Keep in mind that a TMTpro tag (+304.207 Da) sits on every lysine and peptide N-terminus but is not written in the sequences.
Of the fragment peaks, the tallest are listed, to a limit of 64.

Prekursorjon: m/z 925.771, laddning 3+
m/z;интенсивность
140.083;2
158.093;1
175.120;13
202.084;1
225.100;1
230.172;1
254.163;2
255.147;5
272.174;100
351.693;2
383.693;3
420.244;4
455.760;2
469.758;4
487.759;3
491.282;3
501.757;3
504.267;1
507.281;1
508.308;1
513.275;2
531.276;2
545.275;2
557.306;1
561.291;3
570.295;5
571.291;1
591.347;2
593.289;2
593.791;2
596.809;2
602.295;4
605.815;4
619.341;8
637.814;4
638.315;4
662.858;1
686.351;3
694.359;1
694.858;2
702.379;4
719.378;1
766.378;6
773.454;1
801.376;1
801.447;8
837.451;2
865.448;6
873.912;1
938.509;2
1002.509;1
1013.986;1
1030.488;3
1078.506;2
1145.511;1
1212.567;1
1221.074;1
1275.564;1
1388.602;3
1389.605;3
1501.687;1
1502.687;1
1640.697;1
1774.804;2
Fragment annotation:
m/z 175.120: y1
m/z 272.174: y2
m/z 557.306: y5
m/z 686.351: y6
m/z 801.376: y7
m/z 1030.488: y9
m/z 1145.511: y10
m/z 1388.602: y12
m/z 1501.687: y13
m/z 420.244: b1
m/z 491.282: b2
m/z 619.341: b3
m/z 766.378: b4
m/z 865.448: b5
m/z 1002.509: b6
m/z 501.757: b6^2+
m/z 545.275: b7^2+
m/z 602.295: b8^2+
m/z 637.814: b9^2+
m/z 694.359: b10^2+
m/z 158.093: y1-17
m/z 254.163: y2-18
m/z 255.147: y2-17
m/z 702.379: b4-64
m/z 801.447: b5-64
m/z 938.509: b6-64
m/z 593.289: b8-18^2+
m/z 591.347: a3
m/z 837.451: a5
m/z 202.084: internal SN
m/z 225.100: internal HS
m/z 638.315: b9^2+ isotope
m/z 1389.605: y12 isotope
m/z 1502.687: y13 isotope
Top hit: DAQM(ox)VHSNALNEDTQDELGDPR, probability 99%
Modifications: oxidation on M4 | Theoretical neutral mass: 2774.2738 Da | Bonds covered: 17 of 21 | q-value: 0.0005 | Precursor neutral mass: 2774.291 Da

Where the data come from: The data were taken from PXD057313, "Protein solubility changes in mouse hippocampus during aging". Organism of origin: Mus musculus. Protease for the digest: trypsin. Fragment spectra were generated by HCD and measured on Orbitrap Exploris 480.